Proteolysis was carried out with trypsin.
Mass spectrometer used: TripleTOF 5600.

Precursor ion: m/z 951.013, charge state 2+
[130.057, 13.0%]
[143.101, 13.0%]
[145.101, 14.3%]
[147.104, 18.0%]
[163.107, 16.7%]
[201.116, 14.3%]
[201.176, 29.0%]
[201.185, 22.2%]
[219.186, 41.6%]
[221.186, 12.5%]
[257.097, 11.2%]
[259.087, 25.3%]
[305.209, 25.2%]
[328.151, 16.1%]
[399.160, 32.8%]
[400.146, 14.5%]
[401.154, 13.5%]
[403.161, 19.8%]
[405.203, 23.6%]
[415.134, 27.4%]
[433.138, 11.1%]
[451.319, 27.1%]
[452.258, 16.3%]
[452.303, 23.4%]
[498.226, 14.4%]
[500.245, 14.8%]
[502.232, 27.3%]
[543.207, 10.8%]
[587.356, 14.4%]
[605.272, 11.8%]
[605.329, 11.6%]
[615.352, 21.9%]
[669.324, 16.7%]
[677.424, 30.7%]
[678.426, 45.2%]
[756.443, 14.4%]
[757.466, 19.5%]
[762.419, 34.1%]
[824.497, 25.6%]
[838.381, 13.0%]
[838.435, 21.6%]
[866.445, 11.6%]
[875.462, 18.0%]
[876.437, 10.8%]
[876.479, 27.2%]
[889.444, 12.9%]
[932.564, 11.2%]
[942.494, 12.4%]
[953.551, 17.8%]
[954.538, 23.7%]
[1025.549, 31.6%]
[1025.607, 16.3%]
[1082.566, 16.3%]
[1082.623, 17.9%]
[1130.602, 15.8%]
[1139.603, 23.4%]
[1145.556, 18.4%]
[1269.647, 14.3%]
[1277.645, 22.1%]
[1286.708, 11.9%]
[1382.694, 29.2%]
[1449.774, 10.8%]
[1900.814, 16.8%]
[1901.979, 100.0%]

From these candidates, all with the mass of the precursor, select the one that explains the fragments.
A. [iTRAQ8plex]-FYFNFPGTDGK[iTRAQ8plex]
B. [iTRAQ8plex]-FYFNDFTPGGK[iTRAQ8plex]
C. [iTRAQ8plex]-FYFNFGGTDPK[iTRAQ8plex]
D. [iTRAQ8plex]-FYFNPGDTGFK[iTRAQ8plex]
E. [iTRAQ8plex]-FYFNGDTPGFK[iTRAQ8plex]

D - [iTRAQ8plex]-FYFNPGDTGFK[iTRAQ8plex]. In terms of matched b and y ions, the counts are 5 for A, 5 for B, 5 for C, 7 for D and 5 for E.

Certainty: near certain, 99%
Peak assignments: 451.32 = y1 | 756.44 = y4 | 1025.55 = y7 | 1139.60 = y8 | 615.35 = b2 | 762.42 = b3 | 1145.56 = b7 | 1269.65 = y9-17 | 587.36 = a2 | 942.49 = p-17^2